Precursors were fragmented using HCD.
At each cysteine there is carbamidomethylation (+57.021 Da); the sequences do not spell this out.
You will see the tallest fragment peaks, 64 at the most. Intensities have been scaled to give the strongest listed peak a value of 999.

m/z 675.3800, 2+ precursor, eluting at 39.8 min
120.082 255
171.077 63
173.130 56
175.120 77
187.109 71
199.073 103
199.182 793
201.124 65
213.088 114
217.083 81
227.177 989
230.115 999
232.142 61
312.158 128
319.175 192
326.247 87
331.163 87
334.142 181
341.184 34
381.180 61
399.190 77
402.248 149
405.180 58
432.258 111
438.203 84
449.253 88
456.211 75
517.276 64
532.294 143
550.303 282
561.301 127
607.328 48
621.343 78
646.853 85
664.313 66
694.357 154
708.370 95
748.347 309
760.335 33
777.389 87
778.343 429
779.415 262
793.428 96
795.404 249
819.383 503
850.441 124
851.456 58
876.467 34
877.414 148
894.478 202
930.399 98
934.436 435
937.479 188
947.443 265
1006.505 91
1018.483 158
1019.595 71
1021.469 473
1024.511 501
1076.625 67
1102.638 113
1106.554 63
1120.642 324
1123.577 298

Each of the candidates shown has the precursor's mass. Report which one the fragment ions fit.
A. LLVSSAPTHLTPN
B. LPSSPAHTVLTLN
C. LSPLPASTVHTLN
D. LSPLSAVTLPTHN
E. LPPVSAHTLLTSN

Answer: A, LLVSSAPTHLTPN.

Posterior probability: 0.99
Fragment ions:
ion	m/z
y2	230.115
y3	331.163
y7	779.415
y8	850.441
y9	937.479
y10	1024.511
y11	1123.577
b2	227.177
b3	326.247
b10	1019.595
b11	1120.642
y2-NH3	213.088
y10-H2O	1006.505
y11-NH3	1106.554
b11-H2O	1102.638
a2	199.182
internal VS	187.109
internal PTHL	449.253
internal PTHLT	550.303